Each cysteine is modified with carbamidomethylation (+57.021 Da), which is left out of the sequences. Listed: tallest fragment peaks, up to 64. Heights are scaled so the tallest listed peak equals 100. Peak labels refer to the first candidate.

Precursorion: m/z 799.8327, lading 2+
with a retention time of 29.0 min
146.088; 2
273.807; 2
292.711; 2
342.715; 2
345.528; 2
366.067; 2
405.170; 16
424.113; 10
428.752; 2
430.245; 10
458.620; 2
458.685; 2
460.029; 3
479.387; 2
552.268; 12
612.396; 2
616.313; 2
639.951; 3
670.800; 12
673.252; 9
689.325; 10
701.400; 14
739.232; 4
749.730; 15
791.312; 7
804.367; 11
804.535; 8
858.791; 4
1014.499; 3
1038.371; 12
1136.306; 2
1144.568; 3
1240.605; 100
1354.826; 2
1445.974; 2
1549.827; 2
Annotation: 430.245 y4, 804.367 y8, 1240.605 y12, 1038.371 b9, 791.312 p-NH3^2+, 552.268 internal PPLED
Sequence: Y(ph)DPPLEDGAMPSAR - 0.90
PTMs: phosphorylation on Y1 | Formula: C65H100N17O26PS | Precursor mass error: +1.5 ppm | Bond coverage: 4 of 13 | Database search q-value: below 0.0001 | From protein: F-actin-capping protein subunit beta (CAPZB, P47756) | Position in protein: 79-92 | Taxon: Homo sapiens | Precursor neutral mass: 1597.651 Da | Order not fixed by the main ion series: Y1-D2, P3-E6, D7-A9, P11-R14

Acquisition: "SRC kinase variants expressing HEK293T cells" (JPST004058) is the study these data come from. Species of origin: Homo sapiens. Sample details: strain: HEK293T; material: cell lysate; extract: TiO2 phosphopeptide enrichment. The proteins underwent trypsin digestion.